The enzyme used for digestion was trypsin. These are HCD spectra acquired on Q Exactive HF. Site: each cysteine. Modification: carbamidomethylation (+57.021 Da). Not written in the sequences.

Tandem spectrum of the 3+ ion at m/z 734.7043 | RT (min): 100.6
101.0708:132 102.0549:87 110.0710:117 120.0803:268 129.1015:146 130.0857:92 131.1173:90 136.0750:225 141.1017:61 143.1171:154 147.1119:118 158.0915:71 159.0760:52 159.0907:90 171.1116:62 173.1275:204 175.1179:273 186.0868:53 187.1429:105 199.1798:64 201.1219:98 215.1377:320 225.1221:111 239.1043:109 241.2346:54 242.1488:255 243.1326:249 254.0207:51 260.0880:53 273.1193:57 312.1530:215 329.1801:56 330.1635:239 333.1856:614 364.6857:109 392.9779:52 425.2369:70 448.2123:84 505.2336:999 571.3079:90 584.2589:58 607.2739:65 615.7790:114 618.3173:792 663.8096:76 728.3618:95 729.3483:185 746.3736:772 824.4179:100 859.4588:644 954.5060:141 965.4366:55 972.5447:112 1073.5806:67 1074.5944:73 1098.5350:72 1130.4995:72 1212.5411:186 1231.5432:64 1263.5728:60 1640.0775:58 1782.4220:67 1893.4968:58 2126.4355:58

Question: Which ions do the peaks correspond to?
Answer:
101.07 immonium Q
102.05 immonium E
143.12 LG-28 internal
158.09 y1-17
159.08 GT internal
171.11 LG internal
173.13 SI-28 internal
175.12 y1
186.09 NA internal
201.12 SI internal
215.14 a2
225.12 b2-18
242.15 IQ internal
243.13 b2
273.12 SNA internal
312.15 b3-18
329.18 SIQ internal
330.16 b3
333.19 y3
364.69 y7-18^2+
425.24 b4-18
448.21 y4
505.23 y5
571.31 b5
618.32 y6
728.36 y7-18
729.35 y7-17
746.37 y7
859.46 y8
972.54 y9
1073.58 y10
1212.54 b12-18

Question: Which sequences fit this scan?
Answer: LESIQSNANGDTLLQLGDGTR (firm, 99%)

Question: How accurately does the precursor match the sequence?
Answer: Calc. m/z 734.7047, error -0.6 ppm.

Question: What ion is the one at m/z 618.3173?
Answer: m/z 618.3173 is identified as y6, representing the last 6 residues (LGDGTR), charge 1+.